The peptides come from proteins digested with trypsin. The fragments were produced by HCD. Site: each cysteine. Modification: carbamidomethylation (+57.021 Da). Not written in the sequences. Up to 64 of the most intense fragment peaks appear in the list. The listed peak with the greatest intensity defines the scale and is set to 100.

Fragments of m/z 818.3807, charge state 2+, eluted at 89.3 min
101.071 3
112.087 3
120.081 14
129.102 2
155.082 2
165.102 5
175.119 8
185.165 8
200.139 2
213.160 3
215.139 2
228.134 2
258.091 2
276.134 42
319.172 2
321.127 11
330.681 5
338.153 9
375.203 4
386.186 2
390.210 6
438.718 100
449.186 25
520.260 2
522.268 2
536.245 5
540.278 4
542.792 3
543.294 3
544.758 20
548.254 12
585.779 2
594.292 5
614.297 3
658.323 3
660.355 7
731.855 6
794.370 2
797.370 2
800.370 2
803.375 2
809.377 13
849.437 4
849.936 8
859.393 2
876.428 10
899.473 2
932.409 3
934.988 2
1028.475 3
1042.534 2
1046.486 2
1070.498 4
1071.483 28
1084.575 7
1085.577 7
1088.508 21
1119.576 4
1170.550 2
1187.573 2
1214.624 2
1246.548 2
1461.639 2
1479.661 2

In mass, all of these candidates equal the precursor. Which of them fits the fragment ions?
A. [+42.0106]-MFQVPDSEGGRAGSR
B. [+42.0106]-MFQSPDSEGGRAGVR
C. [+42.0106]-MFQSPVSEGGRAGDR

The answer is A. b and y ions with a match: 18 for A, 8 for B and 8 for C.

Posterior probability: 0.99
Fragment assignments: imm. Q at 101.071; imm. R-NH3 at 112.087; imm. F at 120.081; y1 at 175.119; QV-CO internal at 200.139; QV internal at 228.134; FQ internal at 276.134; y3 at 319.172; b2 at 321.127; y7^2 at 330.681; FQV internal at 375.203; y4 at 390.210; y9^2 at 438.718; b3 at 449.186; a4 at 520.260; y11-NH3^2 at 536.245; y11^2 at 544.758; b4 at 548.254; y12-NH3^2 at 585.779; y12^2 at 594.292; y13^2 at 658.323; y7 at 660.355; y14^2 at 731.855; p-H2O^2 at 809.377; y9 at 876.428; y11-H2O at 1070.498; y11-NH3 at 1071.483; y11 at 1088.508; y12-NH3 at 1170.550; y12 at 1187.573; b11 at 1246.548; b14 at 1461.639